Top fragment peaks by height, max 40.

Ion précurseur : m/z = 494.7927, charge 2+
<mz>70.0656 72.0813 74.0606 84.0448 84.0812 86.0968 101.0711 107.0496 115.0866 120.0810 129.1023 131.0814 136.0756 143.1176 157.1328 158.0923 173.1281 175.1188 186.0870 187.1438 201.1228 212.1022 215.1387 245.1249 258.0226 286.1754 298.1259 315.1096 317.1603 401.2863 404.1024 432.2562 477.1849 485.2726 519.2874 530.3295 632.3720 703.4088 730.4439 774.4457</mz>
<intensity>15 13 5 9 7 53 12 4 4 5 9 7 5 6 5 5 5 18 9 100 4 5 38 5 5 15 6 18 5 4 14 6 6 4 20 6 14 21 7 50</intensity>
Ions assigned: [(175.1188, "y1 +R"), (432.2562, "y4 +GLS"), (519.2874, "y5 +S"), (632.3720, "y6 +I"), (703.4088, "y7 +A"), (774.4457, "y8 +A"), (215.1387, "b2 +TL"), (286.1754, "b3 +A"), (158.0923, "y1-NH3"), (245.1249, "y2-NH3"), (74.0606, "a1"), (187.1438, "a2"), (173.1281, "internal IS-CO"), (201.1228, "internal IS"), (86.0968, "imm(L/I)")]
ID: TLAAISGLSR - confident
Modified residues: none; Theoretical neutral mass: 987.5713 Da; Backbone bonds with an ion: 6 of 9; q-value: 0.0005; Protein: Glideosome-associated connector (PF3D7_1361800, A0A5K1K8J3); Order not shown by the fragments: T1-L2, G7-S9

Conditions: In terms of species, the sample is from Plasmodium falciparum D10. enzyme=trypsin. Instrument: Q Exactive HF; fragmentation: HCD.